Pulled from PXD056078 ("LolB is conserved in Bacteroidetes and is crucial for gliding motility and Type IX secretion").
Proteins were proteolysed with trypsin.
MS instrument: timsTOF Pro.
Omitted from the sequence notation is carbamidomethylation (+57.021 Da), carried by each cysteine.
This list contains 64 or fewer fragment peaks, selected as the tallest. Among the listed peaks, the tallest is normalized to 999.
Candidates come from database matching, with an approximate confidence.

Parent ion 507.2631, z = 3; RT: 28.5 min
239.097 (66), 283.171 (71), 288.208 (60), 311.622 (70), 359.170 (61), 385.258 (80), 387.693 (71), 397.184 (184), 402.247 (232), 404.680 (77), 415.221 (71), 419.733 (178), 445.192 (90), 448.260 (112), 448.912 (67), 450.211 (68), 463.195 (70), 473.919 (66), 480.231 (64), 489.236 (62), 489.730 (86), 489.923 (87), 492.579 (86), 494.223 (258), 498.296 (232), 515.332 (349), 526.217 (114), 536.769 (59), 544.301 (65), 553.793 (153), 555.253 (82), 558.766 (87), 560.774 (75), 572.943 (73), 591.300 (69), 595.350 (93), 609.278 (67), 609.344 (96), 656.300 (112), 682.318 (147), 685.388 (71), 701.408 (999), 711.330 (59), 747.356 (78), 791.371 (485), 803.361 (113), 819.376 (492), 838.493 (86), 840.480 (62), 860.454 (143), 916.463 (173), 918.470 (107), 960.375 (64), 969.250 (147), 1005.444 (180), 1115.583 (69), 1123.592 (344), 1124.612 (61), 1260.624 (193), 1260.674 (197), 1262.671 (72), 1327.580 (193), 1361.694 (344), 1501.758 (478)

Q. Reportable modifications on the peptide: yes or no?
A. None.

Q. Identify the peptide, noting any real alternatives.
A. TGTHEVGHWLNLR [99%]

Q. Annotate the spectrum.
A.
- 288.208: y2
- 397.184: b4
- 402.247: y3
- 419.733: y6^2+
- 494.223: b9-H2O^2+
- 498.296: y4-NH3
- 515.332: y4
- 526.217: b5
- 553.793: y9-NH3^2+
- 682.318: b7
- 701.408: y5
- 819.376: b8
- 1005.444: b9
- 1123.592: y9
- 1260.674: y10
- 1361.694: y11

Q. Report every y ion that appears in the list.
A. y2, y3, y4, y5, y6, y9, y10 and y11.

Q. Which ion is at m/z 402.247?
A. You are looking at y3 at m/z 402.247, which corresponds to the last 3 residues (NLR), charge 1+.

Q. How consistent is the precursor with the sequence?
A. The expected m/z is 507.2637, making the error -1.1 ppm.

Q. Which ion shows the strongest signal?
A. m/z 701.408 is due to y5, that is, the last 5 residues (WLNLR), charge 1+.